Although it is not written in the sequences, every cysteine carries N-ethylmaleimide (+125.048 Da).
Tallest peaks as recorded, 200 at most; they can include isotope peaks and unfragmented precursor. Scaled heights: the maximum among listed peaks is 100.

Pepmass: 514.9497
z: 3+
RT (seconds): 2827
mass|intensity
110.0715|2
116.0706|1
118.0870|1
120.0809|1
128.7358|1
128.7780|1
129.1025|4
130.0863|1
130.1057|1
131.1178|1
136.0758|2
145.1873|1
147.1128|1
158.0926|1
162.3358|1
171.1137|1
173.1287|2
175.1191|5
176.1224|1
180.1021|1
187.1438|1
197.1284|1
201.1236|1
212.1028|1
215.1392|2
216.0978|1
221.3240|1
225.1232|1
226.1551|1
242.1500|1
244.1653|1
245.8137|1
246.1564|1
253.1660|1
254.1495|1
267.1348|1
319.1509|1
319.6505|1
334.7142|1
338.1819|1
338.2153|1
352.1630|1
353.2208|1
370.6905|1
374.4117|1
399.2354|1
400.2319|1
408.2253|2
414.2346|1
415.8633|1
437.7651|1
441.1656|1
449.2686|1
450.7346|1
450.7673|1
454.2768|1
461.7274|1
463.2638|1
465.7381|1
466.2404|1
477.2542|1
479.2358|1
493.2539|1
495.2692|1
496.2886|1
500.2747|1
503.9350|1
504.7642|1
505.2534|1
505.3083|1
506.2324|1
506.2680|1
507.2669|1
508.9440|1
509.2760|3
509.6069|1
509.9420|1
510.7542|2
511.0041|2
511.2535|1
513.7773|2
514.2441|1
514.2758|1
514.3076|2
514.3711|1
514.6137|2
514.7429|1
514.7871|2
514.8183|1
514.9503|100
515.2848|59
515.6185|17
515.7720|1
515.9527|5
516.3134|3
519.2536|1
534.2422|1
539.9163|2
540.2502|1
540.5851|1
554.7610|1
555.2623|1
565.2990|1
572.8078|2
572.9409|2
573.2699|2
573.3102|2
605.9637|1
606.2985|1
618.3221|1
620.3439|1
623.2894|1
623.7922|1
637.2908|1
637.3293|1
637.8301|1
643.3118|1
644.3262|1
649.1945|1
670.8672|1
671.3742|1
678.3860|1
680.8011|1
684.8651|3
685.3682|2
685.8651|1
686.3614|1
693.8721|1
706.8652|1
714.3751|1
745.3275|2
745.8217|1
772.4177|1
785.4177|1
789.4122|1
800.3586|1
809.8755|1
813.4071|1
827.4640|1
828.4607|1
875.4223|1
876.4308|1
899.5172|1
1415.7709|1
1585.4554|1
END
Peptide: LRELRQEVNTER (very high)
Mods: none | Matched intensity: 69% | Bond coverage: 8 of 11 | Protein's organism: Drosophila melanogaster | Observed mass: 1541.827 Da | Order taken from the database: L4-R5, Q6-E7, N9-T10
Peak annotations:
  158.09 y(1)-NH3
  175.12 y(1)
  176.12 y(1) M+1
  253.17 b(2)-NH3
  334.71 b(5) 2+
  399.24 b(3)
  463.26 b(7) 2+
  477.25 y(11) 3+
  508.94 parent-H2O 3+
  509.28 parent-NH3 3+
  509.61 parent-NH3 3+ M+1
  509.94 parent-NH3 3+ M+2
  514.95 parent 3+
  515.28 parent 3+ M+1
  515.62 parent 3+ M+2
  515.95 parent 3+ M+3
  519.25 y(4)
  572.81 y(9) 2+
  573.31 y(9) 2+ M+1
  618.32 y(5)
  620.34 b(10) 2+
  637.33 y(10) 2+
  637.83 y(10) 2+ M+1
  684.87 b(11) 2+
  685.37 b(11) 2+ M+1
  685.87 b(11) 2+ M+2
  686.36 b(11) 2+ M+3
  706.87 y(11)-NH3 2+
  875.42 y(7)

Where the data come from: This one is from Drosophila melanogaster. Digestion: trypsin. Acquired on Q Exactive Plus with HCD.